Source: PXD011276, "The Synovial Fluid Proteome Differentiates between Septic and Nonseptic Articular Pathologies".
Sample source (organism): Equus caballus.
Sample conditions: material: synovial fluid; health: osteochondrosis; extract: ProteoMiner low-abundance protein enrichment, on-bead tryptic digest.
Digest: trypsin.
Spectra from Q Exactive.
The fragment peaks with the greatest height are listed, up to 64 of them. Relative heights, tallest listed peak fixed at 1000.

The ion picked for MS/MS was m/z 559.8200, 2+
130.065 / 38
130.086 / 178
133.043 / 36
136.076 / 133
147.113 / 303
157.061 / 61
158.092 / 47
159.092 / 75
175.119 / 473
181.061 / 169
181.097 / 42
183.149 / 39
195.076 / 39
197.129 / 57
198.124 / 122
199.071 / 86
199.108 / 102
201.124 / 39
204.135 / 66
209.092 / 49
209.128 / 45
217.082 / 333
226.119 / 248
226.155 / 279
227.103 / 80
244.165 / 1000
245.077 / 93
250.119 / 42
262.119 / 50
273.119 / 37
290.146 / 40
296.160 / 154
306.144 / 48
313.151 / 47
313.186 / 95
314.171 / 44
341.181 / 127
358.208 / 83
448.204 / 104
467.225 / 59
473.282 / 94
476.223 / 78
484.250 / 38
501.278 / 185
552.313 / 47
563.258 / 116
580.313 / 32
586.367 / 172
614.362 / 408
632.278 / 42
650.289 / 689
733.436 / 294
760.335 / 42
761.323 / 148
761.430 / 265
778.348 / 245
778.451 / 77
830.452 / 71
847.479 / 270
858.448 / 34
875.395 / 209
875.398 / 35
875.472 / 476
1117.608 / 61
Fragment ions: y1+ (147.113); y2+ (244.165); y3+ (358.208); b4+ (501.278); b5+ (614.362); b6+ (761.430); b7+ (875.472); y1-NH3+ (130.086); y2-H2O+ (226.155); y3-NH3+ (341.181); b4-NH3+ (484.250); b7-NH3+ (858.448); a4+ (473.282); a5+ (586.367); a6+ (733.436); a7+ (847.479)
Peptide: [Carbamidomethyl]-RSSLLFNPK (prob. 0.55) or none of these (prob. 0.45)